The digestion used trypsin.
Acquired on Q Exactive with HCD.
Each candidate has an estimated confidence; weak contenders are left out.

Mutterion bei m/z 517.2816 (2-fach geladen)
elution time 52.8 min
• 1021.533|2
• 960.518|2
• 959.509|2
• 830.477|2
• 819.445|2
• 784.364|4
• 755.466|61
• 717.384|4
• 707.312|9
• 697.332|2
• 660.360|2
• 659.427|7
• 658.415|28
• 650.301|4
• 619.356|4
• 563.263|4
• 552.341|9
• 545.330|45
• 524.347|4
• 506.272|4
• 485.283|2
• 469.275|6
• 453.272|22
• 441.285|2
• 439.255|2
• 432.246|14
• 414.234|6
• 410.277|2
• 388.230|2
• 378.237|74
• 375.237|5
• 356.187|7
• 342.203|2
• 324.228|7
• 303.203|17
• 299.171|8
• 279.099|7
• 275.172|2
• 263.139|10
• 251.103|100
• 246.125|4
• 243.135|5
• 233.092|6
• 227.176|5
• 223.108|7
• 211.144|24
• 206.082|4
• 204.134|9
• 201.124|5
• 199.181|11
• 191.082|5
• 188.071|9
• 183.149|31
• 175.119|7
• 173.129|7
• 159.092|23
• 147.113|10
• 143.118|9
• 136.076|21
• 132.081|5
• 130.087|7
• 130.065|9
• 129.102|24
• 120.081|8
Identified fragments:
147.113	y1 +K
204.134	y2 +G
303.203	y3 +V
432.246	y4 +E
545.330	y5 +I
658.415	y6 +L
755.466	y7 +P
378.237	y7++
279.099	b2 +DY
129.102	y1-H2O
130.087	y1-NH3
414.234	y4-H2O
251.103	a2
183.149	PL-CO internal
199.181	LI-CO internal
211.144	PL internal
227.176	LI internal
243.135	IE internal
324.228	PLI internal
342.203	IEV internal
453.272	PLIE internal
552.341	PLIEV internal
136.076	immonium Y
Rank 1: DYPLIEVGK [0.99]
Elemental formula: C48H76N10O15 | Theoretical neutral mass: 1032.5492 Da | Mass error: -0.5 ppm | Matched intensity: 72% | Cleavages seen: 7 of 8 | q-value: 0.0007 | Order not fixed by the main ion series: D1-Y2